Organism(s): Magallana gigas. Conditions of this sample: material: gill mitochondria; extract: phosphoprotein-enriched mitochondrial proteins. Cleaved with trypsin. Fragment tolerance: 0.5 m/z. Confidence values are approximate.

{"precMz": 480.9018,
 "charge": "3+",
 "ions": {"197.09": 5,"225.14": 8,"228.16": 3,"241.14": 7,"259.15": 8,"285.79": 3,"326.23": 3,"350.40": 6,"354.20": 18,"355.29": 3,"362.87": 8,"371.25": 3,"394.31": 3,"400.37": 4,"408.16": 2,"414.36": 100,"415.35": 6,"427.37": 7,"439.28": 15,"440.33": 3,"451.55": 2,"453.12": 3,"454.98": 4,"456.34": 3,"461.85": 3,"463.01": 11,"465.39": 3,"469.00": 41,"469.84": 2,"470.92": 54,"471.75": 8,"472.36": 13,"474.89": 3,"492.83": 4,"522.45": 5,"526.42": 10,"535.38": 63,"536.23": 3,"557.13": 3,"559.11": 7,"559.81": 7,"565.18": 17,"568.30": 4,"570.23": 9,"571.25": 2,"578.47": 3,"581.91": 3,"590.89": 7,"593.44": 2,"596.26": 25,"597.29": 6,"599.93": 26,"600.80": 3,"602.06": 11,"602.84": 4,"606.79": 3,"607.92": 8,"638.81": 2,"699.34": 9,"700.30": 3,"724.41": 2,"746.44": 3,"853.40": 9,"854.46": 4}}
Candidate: ELEELKEMYEK
Match confidence: firm, 99%
PTMs: none; Precursor error: -1.3 ppm; Share of listed intensity explained: 61%; Cleavages seen: 7 of 10; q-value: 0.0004; Source protein: Myosin heavy chain, non-muscle (CGI_10008717, K1QXX7); Taxon: Magallana gigas; Order not shown by the fragments: E1-L2, Y9-K11
Fragment matches: 439.28 y(3) | 570.23 y(4) | 699.34 y(5) | 414.36 y(6)(2+) | 470.92 y(7)(2+) | 535.38 y(8)(2+) | 599.93 y(9)(2+) | 259.15 y(2)-17 | 526.42 y(8)-18(2+) | 225.14 b(2)-18 | 354.20 b(3)-18 | 596.26 b(5)-18 | 362.87 b(6)-18(2+) | 853.40 b(7)-18 | 355.29 b(3)-18 iso1 | 440.33 y(3) iso1 | 571.25 y(4) iso1 | 597.29 b(5)-18 iso1 | 700.30 y(5) iso1 | 854.46 b(7)-18 iso1